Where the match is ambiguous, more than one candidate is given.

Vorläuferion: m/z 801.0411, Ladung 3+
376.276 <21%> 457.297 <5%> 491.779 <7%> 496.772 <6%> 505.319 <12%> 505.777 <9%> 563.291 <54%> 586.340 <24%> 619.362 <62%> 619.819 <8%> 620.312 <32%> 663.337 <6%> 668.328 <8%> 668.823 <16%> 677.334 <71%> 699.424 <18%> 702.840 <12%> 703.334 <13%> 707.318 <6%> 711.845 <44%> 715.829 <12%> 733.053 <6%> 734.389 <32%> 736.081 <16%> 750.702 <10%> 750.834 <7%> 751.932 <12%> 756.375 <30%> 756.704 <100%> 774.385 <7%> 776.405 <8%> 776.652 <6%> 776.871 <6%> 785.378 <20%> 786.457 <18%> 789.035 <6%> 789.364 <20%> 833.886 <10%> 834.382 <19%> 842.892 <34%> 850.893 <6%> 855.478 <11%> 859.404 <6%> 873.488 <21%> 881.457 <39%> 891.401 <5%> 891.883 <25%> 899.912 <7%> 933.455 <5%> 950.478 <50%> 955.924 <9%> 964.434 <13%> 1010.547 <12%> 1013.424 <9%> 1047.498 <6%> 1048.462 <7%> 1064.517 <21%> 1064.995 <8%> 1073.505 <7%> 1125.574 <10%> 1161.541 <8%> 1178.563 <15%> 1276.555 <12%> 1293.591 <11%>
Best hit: [+229.1629]-NIELSSHDNNS[+79.9663]FDNEK[+229.1629] (0.99)
Chemical formula: C92[13C]8H156N25[15N]2O39P | Calculated mass: 2400.1000 Da | Mass error: +0.6 ppm | Intensity explained: 67% | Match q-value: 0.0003 | Source protein: Uncharacterized protein (PF3D7_1021700, Q8IJI6) | Position in protein: 5131-5146 | Protein's organism: Plasmodium falciparum | Residues the ladder does not order: N1-I2
Assigned peaks:
y1: 376.276
b2: 457.297
b7-H2O++: 496.772
y2: 505.319
b7++: 505.777
b8++: 563.291
b3: 586.340
y3: 619.362
b9++: 620.312
b10-H2O++: 668.328
b10-NH3++: 668.823
b10++: 677.334
b4: 699.424
b11-H3PO4++: 711.845
y10-H3PO4++: 715.829
y4: 734.389
b12-H3PO4++: 785.378
b5: 786.457
b13-H3PO4++: 842.892
b6-H2O: 855.478
y13-H3PO4++: 859.404
b6: 873.488
y5: 881.457
b13++: 891.883
b14-H3PO4++: 899.912
y6-H3PO4: 950.478
b15-H3PO4++: 964.434
b7: 1010.547
b15++: 1013.424
y6: 1048.462
y7-H3PO4: 1064.517
b8: 1125.574
y8-H3PO4: 1178.563
y9-H3PO4: 1293.591

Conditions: The biological source of the sample is Plasmodium falciparum 3D7. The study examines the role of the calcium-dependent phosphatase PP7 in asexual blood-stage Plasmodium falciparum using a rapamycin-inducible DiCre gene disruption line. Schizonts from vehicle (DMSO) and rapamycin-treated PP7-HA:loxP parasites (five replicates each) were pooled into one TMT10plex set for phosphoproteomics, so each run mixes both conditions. Conditions of this sample: strain: 3D7 DiCre PP7-HA:loxP; material: schizonts (saponin-lysed parasite pellet); medium: RPMI 1640 with Albumax II in human erythrocytes; extract: SMOAC phosphopeptide enrichment, basic reversed-phase fractionation; tmt channels: vehicle (DMSO) vs rapamycin-induced PP7 disruption, 5 each; fraction: fraction 4. Digestion protease: trypsin. Instrument: Orbitrap Eclipse; fragmentation: CID.